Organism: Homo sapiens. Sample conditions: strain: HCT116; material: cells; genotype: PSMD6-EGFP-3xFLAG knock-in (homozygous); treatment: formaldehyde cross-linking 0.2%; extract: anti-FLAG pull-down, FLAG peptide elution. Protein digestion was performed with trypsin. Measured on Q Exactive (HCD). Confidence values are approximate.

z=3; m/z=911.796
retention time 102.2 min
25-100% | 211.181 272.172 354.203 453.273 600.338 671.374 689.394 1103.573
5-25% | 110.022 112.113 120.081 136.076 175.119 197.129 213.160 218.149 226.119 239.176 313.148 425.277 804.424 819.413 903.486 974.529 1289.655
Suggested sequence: (+26)-VIDVFAM(ox)PQSGTGVSVEAVDPVFQAK
Confidence: speculative
Not ruled out: -
Precursor neutral mass: 2732.366 Da
Assignments:
- imm(F), 120.081
- internal PV, 197.129
- a2, 211.181
- y2, 218.149
- internal PQ, 226.119
- b2, 239.176
- internal PQS, 313.148
- b3, 354.203
- a4, 425.277
- b4, 453.273
- b5, 600.338
- b6, 671.374
- y6, 689.394
- y7, 804.424
- y8, 903.486
- y9, 974.529
- y10, 1103.573
- y12, 1289.655